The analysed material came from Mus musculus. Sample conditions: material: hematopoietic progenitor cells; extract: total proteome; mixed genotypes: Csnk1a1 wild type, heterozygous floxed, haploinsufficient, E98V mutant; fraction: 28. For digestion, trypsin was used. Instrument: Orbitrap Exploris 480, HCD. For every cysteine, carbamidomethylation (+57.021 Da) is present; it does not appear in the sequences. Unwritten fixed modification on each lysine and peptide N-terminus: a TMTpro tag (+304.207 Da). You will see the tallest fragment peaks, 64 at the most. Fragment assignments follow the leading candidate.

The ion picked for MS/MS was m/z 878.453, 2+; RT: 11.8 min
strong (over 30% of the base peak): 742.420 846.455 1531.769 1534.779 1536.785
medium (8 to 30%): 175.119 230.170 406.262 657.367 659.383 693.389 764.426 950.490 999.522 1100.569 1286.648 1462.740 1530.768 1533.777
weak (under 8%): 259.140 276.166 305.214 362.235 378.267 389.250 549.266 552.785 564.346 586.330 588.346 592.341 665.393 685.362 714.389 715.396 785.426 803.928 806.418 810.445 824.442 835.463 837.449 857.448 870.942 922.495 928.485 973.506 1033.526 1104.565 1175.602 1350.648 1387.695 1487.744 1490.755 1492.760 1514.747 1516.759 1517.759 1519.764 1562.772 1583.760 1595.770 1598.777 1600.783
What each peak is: y(1) 175.119 | y(2) 276.166 | y(3) 389.250 | y(5) 588.346 | y(6) 659.383 | y(7) 806.418 | y(12) 1350.648 | b(1) 406.262 | b(2) 592.341 | b(3) 693.389 | b(4) 764.426 | b(5) 835.463 | b(6) 950.490 | y(2)-NH3 259.140 | y(7)-CH4SO 742.420 | y(8)-CH4SO 857.448 | y(9)-CH4SO 928.485 | y(10)-CH4SO 999.522 | y(11)-CH4SO 1100.569 | y(12)-CH4SO 1286.648 | b(7)-CH4SO 1033.526 | b(8)-CH4SO 1104.565 | b(9)-CH4SO 1175.602 | b(11)-H2O 1462.740 | a(1) 378.267 | a(2) 564.346 | a(3) 665.393 | a(6) 922.495 | p-CH4SO 2+ 846.455 | intact tag 305.214
Best match: TWTAADM(ox)AAQITR (firm, 99%)
Modified residues: oxidation on M7
Formula: C69[13C]7H123N19[15N]2O24S
Calculated mass: 1754.8946 Da
Bond coverage: 11 of 12
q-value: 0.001
Neutral mass: 1754.891 Da
Order not fixed by the main ion series: A9-Q10